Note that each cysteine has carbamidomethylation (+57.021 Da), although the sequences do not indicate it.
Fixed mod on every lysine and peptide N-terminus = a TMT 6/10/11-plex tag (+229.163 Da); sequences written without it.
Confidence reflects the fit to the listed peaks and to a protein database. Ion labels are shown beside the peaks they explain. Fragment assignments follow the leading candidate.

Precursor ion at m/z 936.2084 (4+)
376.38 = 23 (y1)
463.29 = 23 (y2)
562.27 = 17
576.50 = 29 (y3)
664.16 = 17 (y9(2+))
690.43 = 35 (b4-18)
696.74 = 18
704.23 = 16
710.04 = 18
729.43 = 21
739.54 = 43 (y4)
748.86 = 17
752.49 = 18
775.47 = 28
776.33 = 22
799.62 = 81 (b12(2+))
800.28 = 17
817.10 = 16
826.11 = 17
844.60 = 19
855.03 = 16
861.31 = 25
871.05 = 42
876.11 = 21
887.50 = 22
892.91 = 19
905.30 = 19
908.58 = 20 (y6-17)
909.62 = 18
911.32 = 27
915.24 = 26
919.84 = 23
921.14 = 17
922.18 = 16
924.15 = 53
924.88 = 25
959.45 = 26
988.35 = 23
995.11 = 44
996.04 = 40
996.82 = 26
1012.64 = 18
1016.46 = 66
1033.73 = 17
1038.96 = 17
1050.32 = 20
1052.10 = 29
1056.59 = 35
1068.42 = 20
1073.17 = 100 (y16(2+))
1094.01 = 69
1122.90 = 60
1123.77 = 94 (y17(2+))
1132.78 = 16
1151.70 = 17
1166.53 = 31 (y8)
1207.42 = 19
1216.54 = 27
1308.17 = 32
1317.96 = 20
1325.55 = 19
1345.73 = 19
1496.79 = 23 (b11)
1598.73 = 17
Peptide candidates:
* AMFESQSEDELTPFDMSIQCIQSVYISK (confidence 90%)
Modified residues: only the fixed ones
Molecular formula: C158[13C]8H259N35[15N]2O54S3
Theoretical neutral mass: 3740.8029 Da
Bonds covered: 8 of 27
Protein: X-ray repair cross-complementing protein 6 (XRCC6, P12956)
Position in protein: 47-74
Observed mass: 3740.804 Da

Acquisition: The sample originates from Homo sapiens. Protein cleavage by trypsin. Instrument used: Orbitrap Fusion Lumos. Fragmentation used: CID. The fragment scans are low resolution (about ±0.5 m/z).